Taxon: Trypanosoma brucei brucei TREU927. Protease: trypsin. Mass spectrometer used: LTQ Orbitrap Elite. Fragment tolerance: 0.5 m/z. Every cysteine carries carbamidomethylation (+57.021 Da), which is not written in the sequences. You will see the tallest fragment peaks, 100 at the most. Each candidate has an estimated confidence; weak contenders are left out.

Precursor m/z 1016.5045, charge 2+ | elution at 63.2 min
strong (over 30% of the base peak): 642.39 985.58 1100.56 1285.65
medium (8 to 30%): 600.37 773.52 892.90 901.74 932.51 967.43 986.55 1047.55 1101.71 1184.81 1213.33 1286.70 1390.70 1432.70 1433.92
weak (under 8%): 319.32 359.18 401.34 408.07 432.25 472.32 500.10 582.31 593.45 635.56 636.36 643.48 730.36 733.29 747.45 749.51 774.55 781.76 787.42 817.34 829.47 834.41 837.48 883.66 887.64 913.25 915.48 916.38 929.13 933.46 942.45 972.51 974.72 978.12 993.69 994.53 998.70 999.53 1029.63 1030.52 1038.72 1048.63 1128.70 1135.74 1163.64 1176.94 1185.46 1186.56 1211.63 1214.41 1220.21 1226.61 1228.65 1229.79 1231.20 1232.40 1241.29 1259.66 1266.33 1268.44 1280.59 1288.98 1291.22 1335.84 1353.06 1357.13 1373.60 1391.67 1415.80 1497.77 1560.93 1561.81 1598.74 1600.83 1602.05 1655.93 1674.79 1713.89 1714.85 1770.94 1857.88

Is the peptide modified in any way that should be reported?
No, none.

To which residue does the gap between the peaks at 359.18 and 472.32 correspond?
The peaks are 113.14 apart, matching leucine or isoleucine (L/I) with residue mass 113.08.

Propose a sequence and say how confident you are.
VMQLQFGQDPDMPLLGSR (confident)

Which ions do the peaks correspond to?
y3 319.32
y4 432.25
y6 642.39
y7 773.52
y9 985.58
y10 1100.56
y11 1228.65
y12 1285.65
y13 1432.70
y14 1560.93
y15(2+) 837.48
y16(2+) 901.74
b3 359.18
b4 472.32
b5 600.37
b6 747.45
b8 932.51
b9 1047.55
b11 1259.66
b12 1390.70
b14 1600.83
b15 1713.89
b16 1770.94
b17 1857.88
y11-NH3 1211.63
y13-NH3 1415.80
y15-H2O 1655.93
b5-H2O 582.31
b6-NH3 730.36
b7-NH3 787.42
b8-NH3 915.48
b9-NH3 1030.52
b12-NH3 1373.60
y17(2+) or y9-H2O 967.43
y7 13C 774.55
b8 13C 933.46
y9 13C 986.55
b9 13C 1048.63
y10 13C 1101.71
y12 13C 1286.70
b12 13C 1391.67
y14 13C 1561.81
b15 13C 1714.85

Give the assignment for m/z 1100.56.
m/z 1100.56 corresponds to y10, i.e. the last 10 residues (DPDMPLLGSR), charge 1+.

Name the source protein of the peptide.
NADH-ubiquinone oxidoreductase complex I subunit (Tb11.01.1690, Q383T6), residues 65 to 82.

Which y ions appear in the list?
y3, y4, y6, y7, y9, y10, y11, y12, y13, y14, y15 and y16.